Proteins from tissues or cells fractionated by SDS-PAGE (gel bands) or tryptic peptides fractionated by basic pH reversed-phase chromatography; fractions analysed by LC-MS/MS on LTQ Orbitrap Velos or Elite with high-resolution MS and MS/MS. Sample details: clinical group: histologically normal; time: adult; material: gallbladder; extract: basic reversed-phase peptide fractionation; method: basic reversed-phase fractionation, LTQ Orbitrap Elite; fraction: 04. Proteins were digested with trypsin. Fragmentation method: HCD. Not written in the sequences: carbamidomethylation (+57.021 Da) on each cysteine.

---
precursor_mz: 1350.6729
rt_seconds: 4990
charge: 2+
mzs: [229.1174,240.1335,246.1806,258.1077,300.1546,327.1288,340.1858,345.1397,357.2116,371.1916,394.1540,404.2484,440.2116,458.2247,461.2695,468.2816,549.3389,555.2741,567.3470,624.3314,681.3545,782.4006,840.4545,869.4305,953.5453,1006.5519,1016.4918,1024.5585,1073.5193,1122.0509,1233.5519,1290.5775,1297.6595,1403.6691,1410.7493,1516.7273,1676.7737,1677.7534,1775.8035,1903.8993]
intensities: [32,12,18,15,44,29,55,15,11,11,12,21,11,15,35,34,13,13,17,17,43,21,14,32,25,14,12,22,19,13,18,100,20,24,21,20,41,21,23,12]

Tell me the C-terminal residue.
K, lysine.

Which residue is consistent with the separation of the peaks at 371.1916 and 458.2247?
That is a gap of 87.0331, so it matches serine (S) (residue mass 87.0320).

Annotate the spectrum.
| m/z | ion |
|---|---|
| 246.18 | y2 |
| 404.25 | y4 |
| 461.27 | y5 |
| 624.33 | y6 |
| 681.35 | y7 |
| 782.40 | y8 |
| 869.43 | y9 |
| 1016.49 | y10 |
| 1073.52 | y11 |
| 1233.55 | y12 |
| 1290.58 | y13 |
| 1403.67 | y14 |
| 1516.73 | y15 |
| 1676.77 | y16 |
| 1122.05 | y21++ |
| 229.12 | b2 |
| 300.15 | b3 |
| 371.19 | b4 |
| 458.22 | b5 |
| 555.27 | b6 |
| 1024.56 | b10 |
| 1297.66 | b12 |
| 1410.75 | b13 |
| 440.21 | b5-H2O |
| 1006.55 | b10-H2O |
| 258.11 | internal DAA |
| 340.19 | internal PLE |
| 345.14 | internal DAAS |
| 357.21 | internal EKV |
| 468.28 | internal PLEK |
| 567.35 | internal PLEKV |

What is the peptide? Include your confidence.
1) IDAASPLEKVCLIGCGFSTGYGSAVK, 99%

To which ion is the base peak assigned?
m/z 1290.5775, ion y13, the last 13 residues (GCGFSTGYGSAVK), charge 1+.

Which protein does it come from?
Alcohol dehydrogenase 1C (ADH1C, P00326), residues 161 to 186.

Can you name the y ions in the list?
y2, y4, y5, y6, y7, y8, y9, y10, y11, y12, y13, y14, y15, y16 and y21.